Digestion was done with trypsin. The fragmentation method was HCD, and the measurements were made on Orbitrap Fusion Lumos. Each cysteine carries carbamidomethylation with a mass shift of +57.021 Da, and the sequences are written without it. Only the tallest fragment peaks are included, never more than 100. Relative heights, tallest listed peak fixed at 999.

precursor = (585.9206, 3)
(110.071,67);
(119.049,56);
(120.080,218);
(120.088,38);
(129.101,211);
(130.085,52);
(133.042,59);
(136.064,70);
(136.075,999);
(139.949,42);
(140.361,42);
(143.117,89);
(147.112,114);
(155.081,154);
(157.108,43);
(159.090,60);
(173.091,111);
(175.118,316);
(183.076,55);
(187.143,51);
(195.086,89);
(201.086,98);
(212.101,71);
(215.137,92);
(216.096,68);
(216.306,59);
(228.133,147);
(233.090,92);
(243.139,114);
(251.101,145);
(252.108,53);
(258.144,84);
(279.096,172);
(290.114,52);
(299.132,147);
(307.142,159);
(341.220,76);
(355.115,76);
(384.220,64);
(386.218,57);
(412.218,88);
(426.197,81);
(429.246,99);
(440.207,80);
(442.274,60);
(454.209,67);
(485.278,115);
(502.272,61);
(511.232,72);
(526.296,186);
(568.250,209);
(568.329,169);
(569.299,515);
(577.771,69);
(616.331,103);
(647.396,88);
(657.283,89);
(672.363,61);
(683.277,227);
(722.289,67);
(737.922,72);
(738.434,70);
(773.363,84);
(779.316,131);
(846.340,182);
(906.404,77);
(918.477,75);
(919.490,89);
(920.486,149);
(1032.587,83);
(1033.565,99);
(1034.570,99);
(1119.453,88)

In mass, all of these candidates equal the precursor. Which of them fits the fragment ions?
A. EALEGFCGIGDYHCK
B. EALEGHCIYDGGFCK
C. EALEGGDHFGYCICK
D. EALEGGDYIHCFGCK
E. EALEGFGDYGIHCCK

B
In terms of matched b and y ions, the counts are 6 for A, 9 for B, 4 for C, 5 for D and 4 for E.

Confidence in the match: confident, 99%
Ion assignments:
136.075,Imm-Y
683.277,y6
120.080,Imm-F
129.101,y1-H2O
568.250,y5
846.340,y7
307.142,y2
779.316,b7-H2O
147.112,y1
173.091,a2
201.086,b2
1119.453,y9
355.115,internal GHC
511.232,y4
110.071,Imm-H
454.209,y3
133.042,Imm-C(cam)
183.076,b2-H2O
130.085,y1-NH3
290.114,y2-NH3